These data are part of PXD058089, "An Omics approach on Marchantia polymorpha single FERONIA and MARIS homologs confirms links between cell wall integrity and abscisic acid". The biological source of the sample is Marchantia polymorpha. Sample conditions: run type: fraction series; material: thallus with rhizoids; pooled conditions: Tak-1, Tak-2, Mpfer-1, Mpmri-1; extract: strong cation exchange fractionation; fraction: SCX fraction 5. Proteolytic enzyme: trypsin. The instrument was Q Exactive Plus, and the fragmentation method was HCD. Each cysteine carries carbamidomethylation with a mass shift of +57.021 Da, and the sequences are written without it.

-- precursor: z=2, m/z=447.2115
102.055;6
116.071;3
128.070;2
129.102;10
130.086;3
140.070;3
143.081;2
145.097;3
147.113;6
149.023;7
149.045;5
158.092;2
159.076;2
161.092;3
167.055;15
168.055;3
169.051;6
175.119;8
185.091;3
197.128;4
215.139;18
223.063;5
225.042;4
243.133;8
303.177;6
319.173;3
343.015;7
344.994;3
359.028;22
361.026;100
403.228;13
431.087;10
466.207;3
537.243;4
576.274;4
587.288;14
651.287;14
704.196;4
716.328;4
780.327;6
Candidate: LENAM[+15.9949]GSR
ID confidence: very high
Elemental formula: C34H60N12O14S
Calculated monoisotopic mass: 892.4073 Da
Share of listed intensity explained: 26%
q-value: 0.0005
Residues whose order the peaks leave open: G6-S7
Fragment assignments:
175.119 → y1
319.173 → y3
466.207 → y4
537.243 → y5
651.287 → y6
780.327 → y7
243.133 → b2
158.092 → y1-NH3
587.288 → y6-CH4SO
716.328 → y7-CH4SO
215.139 → a2
102.055 → imm. E